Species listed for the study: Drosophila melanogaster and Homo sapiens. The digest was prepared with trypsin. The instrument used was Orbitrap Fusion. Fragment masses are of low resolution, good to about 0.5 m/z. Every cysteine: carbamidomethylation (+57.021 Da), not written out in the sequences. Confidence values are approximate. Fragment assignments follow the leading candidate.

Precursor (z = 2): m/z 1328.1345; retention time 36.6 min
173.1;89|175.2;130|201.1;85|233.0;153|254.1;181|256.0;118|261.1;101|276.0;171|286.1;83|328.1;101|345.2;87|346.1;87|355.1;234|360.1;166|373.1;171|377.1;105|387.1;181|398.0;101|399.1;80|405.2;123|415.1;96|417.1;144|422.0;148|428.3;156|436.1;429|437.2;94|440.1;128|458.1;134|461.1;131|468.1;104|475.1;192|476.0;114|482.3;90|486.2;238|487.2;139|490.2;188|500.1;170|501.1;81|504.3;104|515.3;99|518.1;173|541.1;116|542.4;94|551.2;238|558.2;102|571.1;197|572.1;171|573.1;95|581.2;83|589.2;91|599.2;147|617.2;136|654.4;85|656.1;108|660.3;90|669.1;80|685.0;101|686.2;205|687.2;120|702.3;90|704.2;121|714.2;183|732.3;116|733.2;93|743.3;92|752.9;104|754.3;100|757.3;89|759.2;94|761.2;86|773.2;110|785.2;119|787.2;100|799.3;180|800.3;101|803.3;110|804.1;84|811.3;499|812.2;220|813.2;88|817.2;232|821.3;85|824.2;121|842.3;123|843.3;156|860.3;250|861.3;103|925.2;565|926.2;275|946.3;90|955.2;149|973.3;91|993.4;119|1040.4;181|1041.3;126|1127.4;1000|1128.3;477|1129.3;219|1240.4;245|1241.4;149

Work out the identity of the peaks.
1127.4 y9, 925.2 y7, 811.3 y6, 1128.3 y9+i, 436.1 y3, 926.2 y7+i, 860.3 b9, 1240.4 y10, 551.2 y4, 486.2 b5-H2O, 355.1 b4-H2O, 812.2 y6+i, 714.2 y5, 1040.4 y8, 254.1 b3-H2O, 373.1 b4, 276.0 y2, 1241.4 y10+i, 599.2 b6-H2O, 617.2 b6, 175.2 y1, 1041.3 y8+i, 842.3 b9-H2O, 732.3 b7, 803.3 b8, 504.3 b5, 861.3 b9+i, 437.2 y3+i, 973.3 b10, 173.1 a2, 201.1 b2

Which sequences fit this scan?
VTATMLDAGITDLIISDNPYDCTR
Assignment confidence: firm, 99%